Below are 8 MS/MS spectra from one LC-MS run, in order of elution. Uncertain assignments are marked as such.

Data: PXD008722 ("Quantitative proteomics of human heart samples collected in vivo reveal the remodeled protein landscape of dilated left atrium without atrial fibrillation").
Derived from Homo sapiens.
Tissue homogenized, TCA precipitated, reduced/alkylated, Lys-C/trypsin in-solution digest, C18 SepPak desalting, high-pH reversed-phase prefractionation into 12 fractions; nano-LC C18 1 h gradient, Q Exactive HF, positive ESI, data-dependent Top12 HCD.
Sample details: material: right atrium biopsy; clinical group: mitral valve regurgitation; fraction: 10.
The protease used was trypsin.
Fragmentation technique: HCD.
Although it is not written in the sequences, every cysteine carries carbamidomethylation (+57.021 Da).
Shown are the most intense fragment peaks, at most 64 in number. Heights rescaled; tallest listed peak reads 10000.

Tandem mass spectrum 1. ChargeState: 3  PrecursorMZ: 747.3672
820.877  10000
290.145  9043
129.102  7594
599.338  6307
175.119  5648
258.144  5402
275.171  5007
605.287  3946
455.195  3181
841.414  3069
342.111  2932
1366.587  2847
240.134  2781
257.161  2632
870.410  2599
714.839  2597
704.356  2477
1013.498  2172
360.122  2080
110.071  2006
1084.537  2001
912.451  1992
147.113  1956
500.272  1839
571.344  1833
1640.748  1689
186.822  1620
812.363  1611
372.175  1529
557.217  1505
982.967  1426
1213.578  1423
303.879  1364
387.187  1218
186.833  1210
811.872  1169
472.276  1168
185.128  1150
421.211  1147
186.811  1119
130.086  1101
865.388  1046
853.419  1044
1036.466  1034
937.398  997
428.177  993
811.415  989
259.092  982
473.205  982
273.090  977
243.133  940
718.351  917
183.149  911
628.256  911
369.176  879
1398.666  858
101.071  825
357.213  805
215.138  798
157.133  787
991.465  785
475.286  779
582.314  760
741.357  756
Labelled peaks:
147.113  y1
275.171  y2
605.287  y5
704.356  y6
841.414  y7
421.211  y7++
912.451  y8
1013.498  y9
1084.537  y10
1213.578  y11
714.839  y13++
1640.748  y15
820.877  y15++
870.410  y16++
258.144  b2
387.187  b3
500.272  b4
599.338  b5
811.415  b7
1398.666  b13
982.967  b18++
129.102  y1-H2O
130.086  y1-NH3
257.161  y2-H2O
811.872  y15-H2O++
812.363  y15-NH3++
240.134  b2-H2O
369.176  b3-H2O
582.314  b5-NH3
472.276  a4
571.344  a5
741.357  p-NH3+++
215.138  EI-CO internal
243.133  EI internal
259.092  EE internal
372.175  EEI internal
428.177  PDSQ internal
557.217  PDSQE internal
628.256  PDSQEA internal
101.071  immonium Q
110.071  immonium H
Peptide call: KEEIVPDSQEATAHVSQDQK with an M+1 precursor (near certain, 99%)
Chemical formula: C93H151N27O37; Taxon: Homo sapiens

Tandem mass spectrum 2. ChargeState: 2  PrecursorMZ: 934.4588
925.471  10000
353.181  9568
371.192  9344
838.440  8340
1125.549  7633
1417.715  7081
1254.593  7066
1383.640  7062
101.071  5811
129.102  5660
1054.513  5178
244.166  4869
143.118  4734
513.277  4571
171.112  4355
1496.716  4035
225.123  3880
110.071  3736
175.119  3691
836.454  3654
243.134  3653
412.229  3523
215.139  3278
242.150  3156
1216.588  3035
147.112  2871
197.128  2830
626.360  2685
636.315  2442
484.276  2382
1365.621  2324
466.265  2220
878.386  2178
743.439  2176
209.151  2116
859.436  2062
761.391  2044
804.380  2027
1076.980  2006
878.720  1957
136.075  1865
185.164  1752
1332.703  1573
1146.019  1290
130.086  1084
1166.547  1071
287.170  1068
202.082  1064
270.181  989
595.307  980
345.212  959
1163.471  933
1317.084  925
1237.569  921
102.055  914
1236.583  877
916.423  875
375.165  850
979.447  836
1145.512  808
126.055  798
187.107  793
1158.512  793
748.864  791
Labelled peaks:
147.112  y1
412.229  y3
513.277  y4
626.360  y5
838.440  y7
925.471  y8
1054.513  y9
1125.549  y10
1254.593  y11
1383.640  y12
1496.716  y13
748.864  y13++
243.134  b2
371.192  b3
484.276  b4
129.102  y1-H2O
130.086  y1-NH3
1236.583  y11-H2O
1237.569  y11-NH3
1365.621  y12-H2O
804.380  y14-NH3++
225.123  b2-H2O
353.181  b3-H2O
466.265  b4-H2O
595.307  b5-H2O
102.055  a1
215.139  a2
242.150  LQ internal
101.071  immonium Q
110.071  immonium H
Peptide call: ELQLEEAESPDITHQK with an M+1 precursor (near certain, 99%)
Chemical formula: C79H127N21O31; Taxon: Homo sapiens

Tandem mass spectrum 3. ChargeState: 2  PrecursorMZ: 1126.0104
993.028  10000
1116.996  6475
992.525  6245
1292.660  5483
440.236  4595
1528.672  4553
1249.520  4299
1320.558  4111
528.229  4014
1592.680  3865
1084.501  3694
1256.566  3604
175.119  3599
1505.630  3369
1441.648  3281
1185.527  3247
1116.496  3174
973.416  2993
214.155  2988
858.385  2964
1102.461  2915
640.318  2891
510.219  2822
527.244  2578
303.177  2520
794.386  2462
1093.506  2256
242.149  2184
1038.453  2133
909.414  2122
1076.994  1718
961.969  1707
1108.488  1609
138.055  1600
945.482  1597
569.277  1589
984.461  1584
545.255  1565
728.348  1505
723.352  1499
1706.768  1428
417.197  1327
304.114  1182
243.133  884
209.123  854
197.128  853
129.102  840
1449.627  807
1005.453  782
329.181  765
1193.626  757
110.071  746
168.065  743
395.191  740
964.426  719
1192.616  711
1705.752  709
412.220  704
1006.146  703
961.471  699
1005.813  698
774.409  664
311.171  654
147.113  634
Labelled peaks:
175.119  y1
303.177  y2
440.236  y3
569.277  y4
640.318  y5
858.385  y7
973.416  y8
1102.461  y9
1249.520  y10
1320.558  y11
1505.630  y13
1592.680  y14
1705.752  y15
242.149  b2
329.181  b3
545.255  b5
1038.453  b19++
723.352  y6-CH4SO
794.386  y7-CH4SO
909.414  y8-CH4SO
1185.527  y10-CH4SO
1256.566  y11-CH4SO
1441.648  y13-CH4SO
1528.672  y14-CH4SO
311.171  b3-H2O
412.220  b4-H2O
527.244  b5-H2O
528.229  b5-NH3
728.348  b7-NH3
984.461  b10-NH3
214.155  a2
1093.506  p-CH4SO++
1116.496  p-H2O++
1116.996  p-NH3++
304.114  STD internal
417.197  LSTD internal
110.071  immonium H
1706.768  y15 isotope
Peptide call: QLSTDLSGQAFEDAM[+15.9949]AEHQR with an M+1 precursor (near certain, 99%)
Chemical formula: C92H144N28O36S; Taxon: Homo sapiens

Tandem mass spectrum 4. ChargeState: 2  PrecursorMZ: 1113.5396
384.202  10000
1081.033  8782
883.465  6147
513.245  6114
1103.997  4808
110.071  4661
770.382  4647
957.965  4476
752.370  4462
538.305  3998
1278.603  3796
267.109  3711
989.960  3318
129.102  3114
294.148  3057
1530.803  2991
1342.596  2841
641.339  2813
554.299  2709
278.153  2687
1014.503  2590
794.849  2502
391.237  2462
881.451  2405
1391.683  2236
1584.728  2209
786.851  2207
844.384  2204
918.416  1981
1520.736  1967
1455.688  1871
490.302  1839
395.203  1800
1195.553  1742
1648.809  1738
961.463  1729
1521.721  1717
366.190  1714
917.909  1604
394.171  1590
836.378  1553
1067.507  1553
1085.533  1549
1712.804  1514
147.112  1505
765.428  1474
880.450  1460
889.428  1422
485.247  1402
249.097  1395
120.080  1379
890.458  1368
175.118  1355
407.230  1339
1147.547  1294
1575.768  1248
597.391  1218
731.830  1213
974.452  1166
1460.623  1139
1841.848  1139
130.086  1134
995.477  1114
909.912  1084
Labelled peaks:
147.112  y1
278.153  y2
391.237  y3
538.305  y4
765.428  y6
880.450  y7
995.477  y8
1195.553  y10
1342.596  y11
1455.688  y12
1584.728  y13
1712.804  y14
1841.848  y15
989.960  y16++
384.202  b3
513.245  b4
641.339  b5
770.382  b6
883.465  b7
1460.623  b12
794.849  b13++
844.384  b14++
917.909  b15++
974.452  b16++
129.102  y1-H2O
130.086  y1-NH3
1278.603  y11-CH4SO
1391.683  y12-CH4SO
1648.809  y14-CH4SO
957.965  y16-CH4SO++
366.190  b3-H2O
752.370  b6-H2O
485.247  a4
1081.033  p-CH4SO++
249.097  HE-H2O internal
267.109  HE internal
395.203  HEK internal
110.071  immonium H
120.080  immonium F
881.451  y7 isotope
918.416  b15++ isotope
Peptide call: FVHEKEIM[+15.9949]AEDDQVFLMK with an M+1 precursor (near certain, 99%)
Chemical formula: C99H153N23O31S2; Taxon: Homo sapiens

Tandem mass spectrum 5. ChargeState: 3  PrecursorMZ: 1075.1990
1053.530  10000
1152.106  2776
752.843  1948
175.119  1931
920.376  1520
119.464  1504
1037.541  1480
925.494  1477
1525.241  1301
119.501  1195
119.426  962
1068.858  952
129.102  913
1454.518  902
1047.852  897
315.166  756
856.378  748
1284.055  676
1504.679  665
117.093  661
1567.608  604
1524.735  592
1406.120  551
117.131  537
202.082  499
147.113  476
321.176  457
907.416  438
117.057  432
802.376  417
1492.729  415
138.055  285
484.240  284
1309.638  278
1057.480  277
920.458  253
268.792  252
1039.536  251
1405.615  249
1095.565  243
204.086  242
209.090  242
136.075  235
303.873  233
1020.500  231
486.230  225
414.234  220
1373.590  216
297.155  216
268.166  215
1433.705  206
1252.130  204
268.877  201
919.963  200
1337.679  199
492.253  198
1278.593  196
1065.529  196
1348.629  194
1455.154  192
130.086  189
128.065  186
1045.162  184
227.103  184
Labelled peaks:
175.119  y1
1309.638  y12
925.494  y17++
1095.565  y21++
1152.106  y22++
1433.705  y27++
486.230  b4
920.376  b8
1373.590  b13
1524.735  b29++
856.378  b8-CH4SO
1053.530  p-CH4SO+++
1068.858  p-H2O+++
268.166  GIP internal
297.155  LNS-H2O internal
315.166  LNS internal
1525.241  b29++ isotope
Peptide call: AREEAM[+15.9949]TDLPAGDRLTGIPSHILNSSPSDR with an M+1 precursor (toss-up, 60%); alternatively another sequence or form (toss-up, 40%)

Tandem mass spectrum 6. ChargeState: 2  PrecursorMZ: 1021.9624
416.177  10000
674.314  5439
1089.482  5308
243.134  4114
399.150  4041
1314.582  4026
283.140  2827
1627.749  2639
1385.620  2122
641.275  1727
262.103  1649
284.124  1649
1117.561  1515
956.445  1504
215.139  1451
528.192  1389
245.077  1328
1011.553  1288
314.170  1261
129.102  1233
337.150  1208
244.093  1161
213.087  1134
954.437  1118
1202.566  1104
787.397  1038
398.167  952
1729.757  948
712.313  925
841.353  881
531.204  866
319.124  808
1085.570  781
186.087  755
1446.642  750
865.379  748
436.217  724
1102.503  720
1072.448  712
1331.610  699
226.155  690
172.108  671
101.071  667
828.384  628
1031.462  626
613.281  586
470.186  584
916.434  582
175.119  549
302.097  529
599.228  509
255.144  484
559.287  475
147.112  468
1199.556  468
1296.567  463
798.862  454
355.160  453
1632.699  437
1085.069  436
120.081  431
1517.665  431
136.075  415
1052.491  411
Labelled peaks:
262.103  y2
319.124  y3
416.177  y4
531.204  y5
1089.482  y10
1202.566  y11
1331.610  y12
1446.642  y13
1517.665  y14
1632.699  y15
1729.757  y16
865.379  y16++
243.134  b2
314.170  b3
712.313  b7
841.353  b8
954.437  b9
1627.749  b15
244.093  y2-H2O
245.077  y2-NH3
302.097  y3-NH3
398.167  y4-H2O
399.150  y4-NH3
1072.448  y10-NH3
1314.582  y12-NH3
215.139  a2
186.087  GQ internal
213.087  PD internal
226.155  PK internal
283.140  PGQ internal
284.124  APD internal
355.160  APDA internal
528.192  PDADE internal
559.287  PKGEF internal
641.275  PDADEL internal
674.314  PKGEFD internal
101.071  immonium Q
120.081  immonium F
Peptide call: LEAPDADELPKGEFDPGQD (near certain, 99%)
Chemical formula: C88H131N21O35; Taxon: Homo sapiens; Termini: one end was not made by the enzyme

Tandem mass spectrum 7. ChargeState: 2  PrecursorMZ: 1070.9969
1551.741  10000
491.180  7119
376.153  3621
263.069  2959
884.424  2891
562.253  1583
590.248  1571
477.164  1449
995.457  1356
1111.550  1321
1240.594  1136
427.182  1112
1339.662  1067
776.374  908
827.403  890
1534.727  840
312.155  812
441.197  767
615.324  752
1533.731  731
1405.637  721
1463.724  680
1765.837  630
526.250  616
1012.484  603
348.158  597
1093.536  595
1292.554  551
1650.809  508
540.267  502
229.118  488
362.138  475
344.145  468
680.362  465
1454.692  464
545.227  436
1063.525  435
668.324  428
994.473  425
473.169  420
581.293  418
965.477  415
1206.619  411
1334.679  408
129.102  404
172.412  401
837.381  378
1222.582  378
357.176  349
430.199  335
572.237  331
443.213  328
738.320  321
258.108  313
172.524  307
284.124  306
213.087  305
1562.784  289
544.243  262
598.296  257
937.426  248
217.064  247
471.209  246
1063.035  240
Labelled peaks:
615.324  y4
827.403  y6
884.424  y7
1012.484  y8
1111.550  y9
1240.594  y10
1339.662  y11
1454.692  y12
1551.741  y13
776.374  y13++
1650.809  y14
1765.837  y15
263.069  b2
376.153  b3
491.180  b4
590.248  b5
129.102  y1-H2O
598.296  y4-NH3
994.473  y8-H2O
995.457  y8-NH3
1093.536  y9-H2O
1222.582  y10-H2O
1533.731  y13-H2O
1534.727  y13-NH3
312.155  b3-CH4SO
427.182  b4-CH4SO
473.169  b4-H2O
526.250  b5-CH4SO
572.237  b5-H2O
348.158  a3
562.253  a5
213.087  PD internal
229.118  DI internal
344.145  DID internal
357.176  EVQ internal
441.197  PDVE internal
443.213  DIDV internal
540.267  PDVEV internal
668.324  PDVEVQ internal
Peptide call: M[+15.9949]DIDVPDVEVQGPDW[+31.9898]HLK (very likely, 85%); alternatively another sequence or form (long shot, 15%)
Chemical formula: C93H141N23O33S; Taxon: Homo sapiens

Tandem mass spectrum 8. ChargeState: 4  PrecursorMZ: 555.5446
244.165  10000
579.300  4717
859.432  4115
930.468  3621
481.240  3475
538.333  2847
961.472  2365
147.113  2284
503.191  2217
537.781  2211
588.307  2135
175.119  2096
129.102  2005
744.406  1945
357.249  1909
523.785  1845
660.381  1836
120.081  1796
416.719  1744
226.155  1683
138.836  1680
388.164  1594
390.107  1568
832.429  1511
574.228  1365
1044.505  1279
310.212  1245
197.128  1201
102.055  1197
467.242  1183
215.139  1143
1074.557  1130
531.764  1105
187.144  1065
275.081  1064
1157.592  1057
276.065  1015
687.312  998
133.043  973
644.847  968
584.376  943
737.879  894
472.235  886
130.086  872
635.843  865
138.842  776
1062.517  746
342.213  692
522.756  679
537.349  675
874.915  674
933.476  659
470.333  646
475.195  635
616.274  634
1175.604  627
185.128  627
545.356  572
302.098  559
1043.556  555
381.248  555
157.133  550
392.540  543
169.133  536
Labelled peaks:
147.113  y1
244.165  y2
357.249  y3
470.333  y4
584.376  y5
744.406  y6
859.432  y7
930.468  y8
1043.556  y9
545.356  b4
660.381  b5
832.429  b7
416.719  b7++
961.472  b8
481.240  b8++
1074.557  b9
537.781  b9++
1175.604  b10
588.307  b10++
392.540  b10+++
644.847  b11++
737.879  b13++
874.915  b15++
129.102  y1-H2O
130.086  y1-NH3
226.155  y2-H2O
472.235  b8-H2O++
1157.592  b10-H2O
579.300  b10-H2O++
635.843  b11-H2O++
933.476  a8
157.133  LA-CO internal
185.128  LA internal
187.144  LT-CO internal
197.128  LT-H2O internal
215.139  LT internal
275.081  CN internal
276.065  DC internal
302.098  GDE internal
388.164  CNL internal
390.107  DCN internal
503.191  DCNL internal
102.055  immonium E
120.081  immonium F
133.043  immonium C(cam)
Peptide call: RKFLDGDELTLADCNLLPK with an M+1 precursor (near certain, 99%)
Chemical formula: C97H160N26O31S